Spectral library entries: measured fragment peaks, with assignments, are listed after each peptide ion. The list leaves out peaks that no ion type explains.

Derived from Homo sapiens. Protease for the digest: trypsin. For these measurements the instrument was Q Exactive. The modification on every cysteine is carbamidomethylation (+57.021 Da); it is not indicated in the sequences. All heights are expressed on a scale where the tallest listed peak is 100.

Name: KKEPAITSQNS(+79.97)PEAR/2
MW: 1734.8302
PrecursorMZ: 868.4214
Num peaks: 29
472.258 18 y4
541.277 1 y5-H3PO4
626.820 5 y12-H3PO4 2+
649.401 2 b6-H2O
655.314 3 y6-H3PO4
667.416 5 b6
675.810 4 y12 2+
755.387 8 y14-H3PO4 2+
768.461 2 b7
783.378 2 y7-H3PO4
804.379 3 y14 2+
819.436 100 prec-H3PO4 2+
859.415 7 prec-H2O 2+
968.385 5 y8
971.456 15 y9-H3PO4
1069.434 14 y9
1084.541 5 y10-H3PO4
1097.585 1 b10
1155.580 1 y11-H3PO4
1166.619 13 b11-H3PO4
1182.517 3 y10
1252.630 63 y12-H3PO4
1332.593 4 y12-H2O
1350.609 43 y12
1381.675 23 y13-H3PO4
1392.714 2 b13-H3PO4
1461.642 10 y13-H2O
1479.647 3 y13
1561.750 2 b14
Probability correct: 0.99